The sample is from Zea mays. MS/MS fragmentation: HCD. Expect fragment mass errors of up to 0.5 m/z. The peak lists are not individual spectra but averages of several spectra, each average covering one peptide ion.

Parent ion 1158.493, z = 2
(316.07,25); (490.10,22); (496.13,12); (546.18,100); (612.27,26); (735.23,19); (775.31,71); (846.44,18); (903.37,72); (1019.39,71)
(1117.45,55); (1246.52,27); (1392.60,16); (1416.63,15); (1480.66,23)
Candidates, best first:
1) AEDSSSASTSM[Oxidation]Q[Deamidated]VDGASAAGAAAEK 90%
PTMs: oxidation on M11 and deamidation on Q12 | Monoisotopic mass: 2314.9707 Da | Order not fixed by the main ion series: A1-D3, S6-S8, S10-M11, V13-D14, S17-A19, G20-K25
Interpreted peaks:
- b3, 316.07
- b5, 490.10
- y6, 546.18
- b8, 735.23
- y9, 775.31
- y10, 846.44
- y11, 903.37
- y13, 1117.45
- y14, 1246.52
- y16, 1480.66